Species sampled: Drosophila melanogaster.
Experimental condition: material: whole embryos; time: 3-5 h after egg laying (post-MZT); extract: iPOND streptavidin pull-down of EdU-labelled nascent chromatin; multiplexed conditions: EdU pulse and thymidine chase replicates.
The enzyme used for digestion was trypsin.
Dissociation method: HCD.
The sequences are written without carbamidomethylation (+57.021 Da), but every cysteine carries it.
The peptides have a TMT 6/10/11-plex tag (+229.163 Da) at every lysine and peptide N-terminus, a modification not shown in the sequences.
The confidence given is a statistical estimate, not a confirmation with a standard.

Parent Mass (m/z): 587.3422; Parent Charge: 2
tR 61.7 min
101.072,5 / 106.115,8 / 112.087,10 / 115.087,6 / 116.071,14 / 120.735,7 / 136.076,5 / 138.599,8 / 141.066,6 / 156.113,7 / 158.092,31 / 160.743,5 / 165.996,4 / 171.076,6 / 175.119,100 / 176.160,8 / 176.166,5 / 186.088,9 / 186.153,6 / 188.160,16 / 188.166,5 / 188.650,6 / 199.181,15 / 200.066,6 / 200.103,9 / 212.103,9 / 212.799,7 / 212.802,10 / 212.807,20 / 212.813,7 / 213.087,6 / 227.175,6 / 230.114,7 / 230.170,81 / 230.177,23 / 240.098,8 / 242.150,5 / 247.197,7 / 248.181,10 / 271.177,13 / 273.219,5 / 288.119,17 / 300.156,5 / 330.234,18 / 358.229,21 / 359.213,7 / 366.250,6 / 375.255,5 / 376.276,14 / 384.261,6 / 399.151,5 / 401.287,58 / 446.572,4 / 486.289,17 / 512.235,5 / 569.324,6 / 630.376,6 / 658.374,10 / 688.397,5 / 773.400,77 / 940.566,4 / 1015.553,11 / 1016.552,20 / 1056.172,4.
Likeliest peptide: QQTADLIR (90%)
PTMs: only the fixed ones | Formula: C47[13C]4H89N14[15N]O16 | Monoisotopic mass: 1172.6716 Da | Bond coverage: 5 of 7 | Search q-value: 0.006 | Protein: Ribosome biogenesis protein NOP53 (CG1785, Q9W3C2) | Residues: 340-347 | Protein's organism: Drosophila melanogaster | Precursor neutral mass: 1172.670 Da | Order not shown by the fragments: T3-A4
Peak identities: y1 = 175.119, y3 = 401.287, y6 = 688.397, b1 = 358.229, b2 = 486.289, b4 = 658.374, b5 = 773.400, y1-NH3 = 158.092, y2-NH3 = 271.177, y3-NH3 = 384.261, b3-H2O = 569.324, a1 = 330.234, a4 = 630.376, internal LI-CO = 199.181, internal QT-H2O = 212.103, internal LI = 227.175, internal QT = 230.114, internal TAD = 288.119, internal ADL = 300.156, immonium Q = 101.072, immonium R-NH3 = 112.087, cleaved tag = 230.170